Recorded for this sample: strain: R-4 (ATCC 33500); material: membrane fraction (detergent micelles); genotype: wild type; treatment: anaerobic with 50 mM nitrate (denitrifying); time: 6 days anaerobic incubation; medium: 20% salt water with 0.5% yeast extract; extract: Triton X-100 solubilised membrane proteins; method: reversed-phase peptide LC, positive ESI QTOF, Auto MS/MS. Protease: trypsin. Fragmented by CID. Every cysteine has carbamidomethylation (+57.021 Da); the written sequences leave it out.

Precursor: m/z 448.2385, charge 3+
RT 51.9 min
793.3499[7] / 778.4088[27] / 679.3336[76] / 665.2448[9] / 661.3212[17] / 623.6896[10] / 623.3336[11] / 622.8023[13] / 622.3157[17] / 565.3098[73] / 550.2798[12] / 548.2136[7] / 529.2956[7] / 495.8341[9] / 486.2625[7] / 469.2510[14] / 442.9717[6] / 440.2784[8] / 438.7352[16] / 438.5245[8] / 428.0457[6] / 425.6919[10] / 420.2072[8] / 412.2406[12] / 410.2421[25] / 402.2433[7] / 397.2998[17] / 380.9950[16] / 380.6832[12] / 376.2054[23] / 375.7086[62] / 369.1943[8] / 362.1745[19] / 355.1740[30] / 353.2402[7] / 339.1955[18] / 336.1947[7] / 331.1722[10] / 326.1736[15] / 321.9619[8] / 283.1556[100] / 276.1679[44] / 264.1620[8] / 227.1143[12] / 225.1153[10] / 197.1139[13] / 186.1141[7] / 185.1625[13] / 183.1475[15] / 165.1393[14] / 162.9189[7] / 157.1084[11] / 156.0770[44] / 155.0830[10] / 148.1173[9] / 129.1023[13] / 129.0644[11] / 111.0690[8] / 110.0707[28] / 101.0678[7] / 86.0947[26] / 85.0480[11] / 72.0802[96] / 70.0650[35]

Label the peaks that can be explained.
156.0770 is y1+ | 227.1143 is y2+ | 355.1740 is y3+ | 565.3098 is y5+ | 283.1556 is y5++ | 622.3157 is b5+ | 679.3336 is b6+ | 778.4088 is b7+ | 661.3212 is b6-H2O+ | 331.1722 is b6-H2O++ | 410.2421 is int PIQA | 70.0650 is imm. P | 72.0802 is imm. V | 86.0947 is imm. L/I | 110.0707 is imm. H

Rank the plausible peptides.
ELHELGVPIQAH
Chance of being right: 0.98

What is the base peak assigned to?
The m/z 283.1556 peak is y5++, meaning the last 5 residues (PIQAH), charge 2+.

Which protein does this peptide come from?
Halocyanin (petE, I3R2S6), residues 168 to 179.